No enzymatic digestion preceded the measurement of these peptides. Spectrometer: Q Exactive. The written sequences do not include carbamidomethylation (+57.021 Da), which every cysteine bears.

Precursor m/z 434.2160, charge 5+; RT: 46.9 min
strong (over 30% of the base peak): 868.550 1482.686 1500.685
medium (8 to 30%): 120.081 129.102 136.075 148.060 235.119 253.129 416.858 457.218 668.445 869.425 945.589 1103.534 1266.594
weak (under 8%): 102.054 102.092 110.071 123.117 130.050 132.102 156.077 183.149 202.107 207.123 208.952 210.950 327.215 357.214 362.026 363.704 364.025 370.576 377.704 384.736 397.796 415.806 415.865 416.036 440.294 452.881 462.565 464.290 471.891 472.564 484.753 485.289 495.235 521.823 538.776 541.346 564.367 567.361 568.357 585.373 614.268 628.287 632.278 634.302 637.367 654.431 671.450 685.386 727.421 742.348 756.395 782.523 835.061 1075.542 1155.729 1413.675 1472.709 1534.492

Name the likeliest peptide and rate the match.
FARELHDPHYFSPIGFPH
Certainty: very strong, 99%

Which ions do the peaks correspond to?
y1+ +H: 156.077
y2+ +P: 253.129
y4+ +GF: 457.218
b6++: 377.704
b7+ +D: 869.425
b9+ +PH: 1103.534
b10+ +Y: 1266.594
b11+ +F: 1413.675
b11+++: 471.891
b12+ +S: 1500.685
y2-H2O+: 235.119
b12-H2O+: 1482.686
b12-NH3++: 742.348
a9+: 1075.542
a12+: 1472.709
int(PHYFS): 632.278
imm E: 102.054
imm H: 110.071
imm F: 120.081
imm Y: 136.075